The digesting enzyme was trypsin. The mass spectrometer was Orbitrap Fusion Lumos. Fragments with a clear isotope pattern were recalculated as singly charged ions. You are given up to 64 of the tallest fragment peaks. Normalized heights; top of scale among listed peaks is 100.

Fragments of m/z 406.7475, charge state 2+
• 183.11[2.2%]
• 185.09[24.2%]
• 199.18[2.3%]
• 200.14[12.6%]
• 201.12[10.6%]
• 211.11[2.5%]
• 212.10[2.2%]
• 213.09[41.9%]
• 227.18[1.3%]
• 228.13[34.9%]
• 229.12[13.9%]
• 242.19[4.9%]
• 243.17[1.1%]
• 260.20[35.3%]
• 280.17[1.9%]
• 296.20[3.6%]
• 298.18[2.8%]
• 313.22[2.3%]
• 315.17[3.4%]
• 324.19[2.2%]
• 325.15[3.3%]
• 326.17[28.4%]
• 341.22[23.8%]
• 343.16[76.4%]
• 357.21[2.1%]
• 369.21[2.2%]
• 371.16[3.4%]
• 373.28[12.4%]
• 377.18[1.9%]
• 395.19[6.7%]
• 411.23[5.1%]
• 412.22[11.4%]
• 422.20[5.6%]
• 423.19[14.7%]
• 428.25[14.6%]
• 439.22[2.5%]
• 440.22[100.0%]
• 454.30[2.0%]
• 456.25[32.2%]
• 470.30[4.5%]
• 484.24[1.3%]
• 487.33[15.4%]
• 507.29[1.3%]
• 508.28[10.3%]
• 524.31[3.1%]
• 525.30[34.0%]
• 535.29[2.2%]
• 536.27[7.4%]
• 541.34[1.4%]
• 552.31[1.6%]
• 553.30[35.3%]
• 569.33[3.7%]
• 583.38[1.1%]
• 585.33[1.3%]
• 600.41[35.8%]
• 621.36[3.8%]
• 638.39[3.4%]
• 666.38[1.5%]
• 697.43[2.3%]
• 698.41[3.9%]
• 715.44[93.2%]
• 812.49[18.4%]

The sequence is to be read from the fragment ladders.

The precursor m/z of 406.7475 at charge 2+ translates to a neutral mass of 811.480 Da.

y ladder from the C-terminus, baseline water + proton = 19.018:
y2 260.20: +241.18 = tentatively K + L/I, order unknown
y3 373.28: +113.08 = L/I
y4 487.33: +114.05 = N
y5 600.41: +113.08 = L/I
y6 715.44: +115.03 = D
Between the last y ion and the whole peptide (MH+): 97.05 = P

b series (read from the N-terminus; start 1.007, a proton):
b2 213.09: +212.08 = tentatively D + P, order unknown
b3 326.17: +113.08 = L/I
b4 440.22: +114.05 = N
b5 553.30: +113.08 = L/I
b6 666.38: +113.08 = L/I
Step from the final b ion to the whole peptide (MH+ - H2O): 128.10 = K

matched_peptide = PDLNILK; calculated_mass = 811.480 Da. Caveat: nothing in these steps tells L from I.

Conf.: very strong, 99%
Peak annotations: b4 = 440.22 | y6 = 715.44 | int. DLN = 343.16 | b2 = 213.09 | y5 = 600.41 | b5 = 553.30 | y2 = 260.20 | int. LN = 228.13 | a5 = 525.30 | int. DLNI = 456.25 | b3 = 326.17 | a2 = 185.09 | int. LNI = 341.22 | precursor = 812.49 | y4 = 487.33 | b4-NH3 = 423.19 | int. DL = 229.12 | int. LN-CO = 200.14 | y3 = 373.28 | a4 = 412.22 | int. DL-CO = 201.12 | b5-NH3 = 536.27 | b4-H2O = 422.20 | y2-H2O = 242.19 | y4-NH3 = 470.30 | y6-NH3 = 698.41 | a6 = 638.39 | a3 = 298.18 | int. IL-CO = 199.18 | y6-H2O = 697.43 | b5-H2O = 535.29 | int. LNIL = 454.30 | b6 = 666.38 | int. IL = 227.18 | y2-NH3 = 243.17 | y5-NH3 = 583.38